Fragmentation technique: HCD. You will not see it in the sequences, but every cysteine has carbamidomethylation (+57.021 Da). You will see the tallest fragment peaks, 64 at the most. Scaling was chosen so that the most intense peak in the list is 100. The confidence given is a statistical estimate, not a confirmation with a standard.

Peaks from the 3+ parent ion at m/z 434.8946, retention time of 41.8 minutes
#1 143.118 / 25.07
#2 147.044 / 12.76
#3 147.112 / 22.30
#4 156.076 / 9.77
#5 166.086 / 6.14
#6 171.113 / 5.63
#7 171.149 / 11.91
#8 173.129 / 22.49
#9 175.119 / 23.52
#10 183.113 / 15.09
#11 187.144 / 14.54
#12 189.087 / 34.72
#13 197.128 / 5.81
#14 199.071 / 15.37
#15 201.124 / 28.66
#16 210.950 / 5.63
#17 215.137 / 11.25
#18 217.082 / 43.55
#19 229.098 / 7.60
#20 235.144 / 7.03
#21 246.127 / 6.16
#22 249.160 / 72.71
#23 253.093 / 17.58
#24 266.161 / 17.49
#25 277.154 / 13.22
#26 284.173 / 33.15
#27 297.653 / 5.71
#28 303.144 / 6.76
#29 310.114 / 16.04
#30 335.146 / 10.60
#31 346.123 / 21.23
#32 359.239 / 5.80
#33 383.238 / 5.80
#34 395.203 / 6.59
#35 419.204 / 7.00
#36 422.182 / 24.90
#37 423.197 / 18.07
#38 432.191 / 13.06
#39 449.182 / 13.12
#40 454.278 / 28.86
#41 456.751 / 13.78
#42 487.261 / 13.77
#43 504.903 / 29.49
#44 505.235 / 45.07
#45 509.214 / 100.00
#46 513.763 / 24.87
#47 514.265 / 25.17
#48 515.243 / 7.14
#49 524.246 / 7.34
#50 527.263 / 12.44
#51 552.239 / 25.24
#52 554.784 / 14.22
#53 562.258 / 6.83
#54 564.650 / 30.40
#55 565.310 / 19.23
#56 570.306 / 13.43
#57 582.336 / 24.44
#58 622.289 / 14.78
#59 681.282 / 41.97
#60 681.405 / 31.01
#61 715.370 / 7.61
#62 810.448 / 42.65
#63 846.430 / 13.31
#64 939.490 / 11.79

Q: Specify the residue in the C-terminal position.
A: K (lysine).

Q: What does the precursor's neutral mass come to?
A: Computed: 1301.662 Da. Method: (m/z − 1.00728) × 3.

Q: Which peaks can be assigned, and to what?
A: a2 at 249.160, y7 at 810.448, y2 at 284.173, y6 at 681.405, y4 at 454.278, y9++ 13C at 514.265, y9++ at 513.763, y5 at 582.336, y1 at 147.112, internal SEE at 346.123, y5-NH3 at 565.310, y2-H2O at 266.161, y10++ at 570.306, b2 at 277.154, y8 at 939.490, y3 at 383.238

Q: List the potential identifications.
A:
* YLSEEVQAVHK: 0.99

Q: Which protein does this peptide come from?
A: Ubiquitin carboxyl-terminal hydrolase 39 (USP39, Q53GS9), residues 483 to 493.

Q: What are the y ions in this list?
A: y1, y2, y3, y4, y5, y6, y7, y8, y9 and y10.